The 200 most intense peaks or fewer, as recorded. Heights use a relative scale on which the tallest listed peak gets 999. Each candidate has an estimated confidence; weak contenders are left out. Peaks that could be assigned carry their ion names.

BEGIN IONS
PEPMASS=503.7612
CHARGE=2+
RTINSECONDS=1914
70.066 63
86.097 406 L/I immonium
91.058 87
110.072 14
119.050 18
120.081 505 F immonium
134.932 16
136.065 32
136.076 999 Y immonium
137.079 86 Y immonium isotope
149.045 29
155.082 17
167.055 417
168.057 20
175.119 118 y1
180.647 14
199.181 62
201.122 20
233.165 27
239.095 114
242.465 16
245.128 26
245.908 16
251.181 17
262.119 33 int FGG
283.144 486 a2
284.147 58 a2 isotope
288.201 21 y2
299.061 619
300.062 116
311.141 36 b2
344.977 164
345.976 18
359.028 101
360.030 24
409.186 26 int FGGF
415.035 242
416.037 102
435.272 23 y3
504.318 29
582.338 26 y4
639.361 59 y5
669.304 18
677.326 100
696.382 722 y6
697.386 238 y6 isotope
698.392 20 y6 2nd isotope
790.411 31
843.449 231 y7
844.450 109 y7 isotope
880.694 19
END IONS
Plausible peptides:
1. YFGGFFIR 99%
Matched intensity: 62%; Source protein: 4'-phosphopantetheine phosphatase (PANK4, Q9NVE7); Position in protein: 320-327; Organism: Homo sapiens

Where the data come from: Source organism: Homo sapiens. Recorded for this sample: run type: fraction series; strain: MHCC97H; material: cells; health: hepatocellular carcinoma; method: Q Exactive, data-dependent LC-MS/MS; fraction: fraction 21. Dissociation method: HCD.